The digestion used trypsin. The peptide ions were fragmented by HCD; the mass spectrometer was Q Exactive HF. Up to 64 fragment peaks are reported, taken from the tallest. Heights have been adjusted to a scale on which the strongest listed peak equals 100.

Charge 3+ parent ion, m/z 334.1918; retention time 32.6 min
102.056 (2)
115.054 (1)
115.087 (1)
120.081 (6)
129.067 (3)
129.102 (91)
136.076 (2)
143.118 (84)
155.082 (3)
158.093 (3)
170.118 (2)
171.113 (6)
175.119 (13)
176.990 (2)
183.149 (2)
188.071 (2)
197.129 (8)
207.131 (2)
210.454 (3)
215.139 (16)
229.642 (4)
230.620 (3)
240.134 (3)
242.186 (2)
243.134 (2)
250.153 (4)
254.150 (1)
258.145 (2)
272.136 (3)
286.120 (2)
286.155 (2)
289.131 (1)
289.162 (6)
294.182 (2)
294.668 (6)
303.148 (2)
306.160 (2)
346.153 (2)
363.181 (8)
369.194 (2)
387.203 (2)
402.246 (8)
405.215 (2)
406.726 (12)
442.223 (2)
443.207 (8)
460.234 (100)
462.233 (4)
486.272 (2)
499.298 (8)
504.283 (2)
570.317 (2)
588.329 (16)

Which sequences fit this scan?
GIEIKPGMR
Match probability: 99%
Other possibilities: -

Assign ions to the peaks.
102.056 -> imm E, 143.118 -> a2, 155.082 -> internal PG, 158.093 -> y1-NH3, 171.113 -> b2, 175.119 -> y1, 215.139 -> internal IE-CO, 230.620 -> y4++, 242.186 -> internal IK, 243.134 -> internal IE, 286.120 -> internal PGM, 286.155 -> y5-NH3++, 289.131 -> y2-NH3, 294.668 -> y5++, 306.160 -> y2, 346.153 -> y3-NH3, 363.181 -> y3, 405.215 -> b8-NH3++, 406.726 -> y7-H2O++, 442.223 -> y4-H2O, 443.207 -> y4-NH3, 460.234 -> y4, 588.329 -> y5

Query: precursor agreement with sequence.
Calc. m/z 334.1918, error 0.0 ppm.